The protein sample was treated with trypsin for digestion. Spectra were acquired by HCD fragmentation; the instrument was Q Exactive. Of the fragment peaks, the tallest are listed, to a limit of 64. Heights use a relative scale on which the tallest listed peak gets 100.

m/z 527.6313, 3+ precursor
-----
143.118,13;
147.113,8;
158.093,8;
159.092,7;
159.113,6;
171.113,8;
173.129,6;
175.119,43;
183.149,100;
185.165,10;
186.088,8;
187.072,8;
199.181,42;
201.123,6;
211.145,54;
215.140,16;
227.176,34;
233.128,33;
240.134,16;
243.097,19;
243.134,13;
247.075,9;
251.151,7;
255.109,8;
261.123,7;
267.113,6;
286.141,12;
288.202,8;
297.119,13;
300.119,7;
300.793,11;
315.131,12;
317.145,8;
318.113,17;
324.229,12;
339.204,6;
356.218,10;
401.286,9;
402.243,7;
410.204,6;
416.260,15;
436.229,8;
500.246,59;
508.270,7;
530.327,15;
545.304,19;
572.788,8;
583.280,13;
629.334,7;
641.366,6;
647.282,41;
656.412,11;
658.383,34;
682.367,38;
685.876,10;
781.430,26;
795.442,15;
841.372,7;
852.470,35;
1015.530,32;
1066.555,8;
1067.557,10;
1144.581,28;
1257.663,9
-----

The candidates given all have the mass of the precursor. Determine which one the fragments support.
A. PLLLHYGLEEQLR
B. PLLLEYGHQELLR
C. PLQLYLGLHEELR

(B)

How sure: 0.99
Peak identities: a(2) = 183.149, b(2) = 211.145, y(1) = 175.119, internal LL-CO = 199.181, y(7) = 852.470, internal LL = 227.176, y(5) = 658.383, y(8) = 1015.530, y(9) = 1144.581, internal LE-CO = 215.140, y(4) = 530.327, y(6) = 795.442, internal LE = 243.134, b(3) = 324.229, internal LLE = 356.218, y(11)^2 = 685.876, y(10) = 1257.663, y(3) = 401.286, y(9)^2 = 572.788, y(1)-NH3 = 158.093, y(2) = 288.202, y(10)^2 = 629.334, y(8)^2 = 508.270, y(5)-NH3 = 641.366